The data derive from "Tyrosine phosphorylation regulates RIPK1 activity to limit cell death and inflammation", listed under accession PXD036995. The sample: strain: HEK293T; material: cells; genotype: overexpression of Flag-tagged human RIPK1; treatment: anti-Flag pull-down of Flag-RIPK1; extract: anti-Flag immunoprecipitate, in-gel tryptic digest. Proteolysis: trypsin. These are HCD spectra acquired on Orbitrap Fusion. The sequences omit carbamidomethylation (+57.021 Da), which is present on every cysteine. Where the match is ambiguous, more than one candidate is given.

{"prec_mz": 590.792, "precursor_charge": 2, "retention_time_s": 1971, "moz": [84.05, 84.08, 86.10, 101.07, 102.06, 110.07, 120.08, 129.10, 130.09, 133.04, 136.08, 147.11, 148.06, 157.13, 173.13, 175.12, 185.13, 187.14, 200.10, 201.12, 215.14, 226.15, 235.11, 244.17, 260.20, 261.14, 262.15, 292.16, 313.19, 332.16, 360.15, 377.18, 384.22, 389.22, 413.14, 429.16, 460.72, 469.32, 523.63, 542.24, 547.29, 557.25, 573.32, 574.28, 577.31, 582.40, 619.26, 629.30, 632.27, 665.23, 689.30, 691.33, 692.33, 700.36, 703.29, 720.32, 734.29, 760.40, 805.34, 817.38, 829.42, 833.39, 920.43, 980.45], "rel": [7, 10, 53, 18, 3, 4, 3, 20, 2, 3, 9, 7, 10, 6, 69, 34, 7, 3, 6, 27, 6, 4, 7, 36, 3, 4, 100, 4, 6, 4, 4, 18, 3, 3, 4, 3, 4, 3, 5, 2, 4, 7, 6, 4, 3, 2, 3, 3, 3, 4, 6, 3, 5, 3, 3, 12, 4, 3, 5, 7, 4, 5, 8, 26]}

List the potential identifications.
* TVYKGPNCIE 99%

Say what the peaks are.
173.13  a2
86.10  Imm-L/I
201.12  b2
980.45  y8
148.06  y1
84.08  Imm-K-NH3
136.08  Imm-Y
920.43  b8
817.38  y7
84.05  Imm-E-H2O
689.30  y6
460.72  b8++
261.14  y2
632.27  y5
760.40  b7
133.04  Imm-C(cam)
102.06  Imm-E
429.16  int. GPNC